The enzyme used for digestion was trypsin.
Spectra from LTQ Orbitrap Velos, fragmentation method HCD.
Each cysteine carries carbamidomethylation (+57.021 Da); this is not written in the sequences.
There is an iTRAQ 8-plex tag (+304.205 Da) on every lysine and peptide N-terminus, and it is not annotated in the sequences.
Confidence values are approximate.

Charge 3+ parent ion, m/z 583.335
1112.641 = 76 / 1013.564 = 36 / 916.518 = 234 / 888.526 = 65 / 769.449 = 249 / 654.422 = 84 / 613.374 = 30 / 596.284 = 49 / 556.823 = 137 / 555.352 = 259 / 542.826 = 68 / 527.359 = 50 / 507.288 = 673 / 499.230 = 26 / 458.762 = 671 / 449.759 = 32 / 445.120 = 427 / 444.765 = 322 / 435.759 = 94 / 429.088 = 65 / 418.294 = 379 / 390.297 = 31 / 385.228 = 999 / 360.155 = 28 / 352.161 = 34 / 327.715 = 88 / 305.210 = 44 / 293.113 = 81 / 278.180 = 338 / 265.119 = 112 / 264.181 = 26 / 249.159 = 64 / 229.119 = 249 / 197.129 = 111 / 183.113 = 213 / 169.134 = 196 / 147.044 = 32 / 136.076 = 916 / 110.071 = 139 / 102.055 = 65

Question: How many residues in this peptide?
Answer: It contains 12 residues.

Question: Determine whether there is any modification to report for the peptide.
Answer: No, none.

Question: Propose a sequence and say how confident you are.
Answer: IHVDFPVILYEV (0.99)

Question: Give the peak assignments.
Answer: 102.055 [immonium E], 110.071 [immonium H], 136.076 [immonium Y], 169.134 [int. PV-CO], 197.129 [int. PV], 229.119 [y2-H2O], 265.119 [int. YE-CO], 278.180 [b2^2], 293.113 [int. YE], 305.210 [cleaved tag], 327.715 [b3^2], 352.161 [int. HVD], 360.155 [int. DFP], 385.228 [b4^2], 390.297 [a1], 418.294 [b1], 449.759 [b5-H2O^2], 458.762 [b5^2], 499.230 [int. HVDF], 507.288 [b6^2], 527.359 [a2], 555.352 [b2], 556.823 [b7^2], 654.422 [b3], 769.449 [b4], 888.526 [a5], 916.518 [b5], 1013.564 [b6], 1112.641 [b7]

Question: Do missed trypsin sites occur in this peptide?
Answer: No missed sites.